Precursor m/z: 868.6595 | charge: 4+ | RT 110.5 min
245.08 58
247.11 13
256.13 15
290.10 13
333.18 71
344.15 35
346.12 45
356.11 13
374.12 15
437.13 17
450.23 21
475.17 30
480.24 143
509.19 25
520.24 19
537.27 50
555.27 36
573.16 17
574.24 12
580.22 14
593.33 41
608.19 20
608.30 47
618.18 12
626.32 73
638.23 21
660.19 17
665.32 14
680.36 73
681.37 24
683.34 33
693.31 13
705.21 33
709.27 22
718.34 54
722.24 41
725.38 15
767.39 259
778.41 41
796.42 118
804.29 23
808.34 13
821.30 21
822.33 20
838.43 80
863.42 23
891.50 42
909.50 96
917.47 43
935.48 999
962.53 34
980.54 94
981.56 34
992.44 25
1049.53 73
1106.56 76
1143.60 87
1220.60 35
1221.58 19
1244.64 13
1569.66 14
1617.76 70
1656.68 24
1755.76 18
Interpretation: ASEGPLAGILAYTEDEVVSSDM(ox)NGNPASSIFDAK
ID confidence: near certain, 99%
Not ruled out: -
Modifications: oxidation on M22
Formula: C148H231N37O57S
Monoisotopic mass: 3470.6035 Da
Mass error: +1.5 ppm
Matched intensity: 85%
Species: Sordaria macrospora
What each peak is:
internal ED	245.08
internal PAS	256.13
internal SSD	290.10
y3	333.18
internal DEV	344.15
internal TED	346.12
internal EDE-H2O	356.11
internal EDE	374.12
internal SSDM(ox)	437.13
internal TEDE	475.17
y4	480.24
internal YTED	509.19
b6-H2O	537.27
b6	555.27
y5	593.33
b7-H2O	608.30
b7	626.32
b8-H2O	665.32
y6	680.36
b8	683.34
y7	767.39
b9-H2O	778.41
b9	796.42
y8	838.43
b10-H2O	891.50
b10	909.50
y9-H2O	917.47
y9	935.48
b11-H2O	962.53
b11	980.54
y19^2+	992.44
y10	1049.53
y11	1106.56
b12	1143.60
y12	1220.60
b13	1244.64
y15	1569.66
b16	1617.76
y17	1755.76

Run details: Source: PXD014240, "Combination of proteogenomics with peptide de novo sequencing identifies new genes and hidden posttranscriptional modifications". organism=Sordaria macrospora. Recorded for this sample: strain: R19027 (wild type); genotype: wild type; genome: PRJNA391581; material: mycelium; time: 7 days; medium: BMM liquid medium; method: trypsin digestion, pH 8. Protease used: trypsin.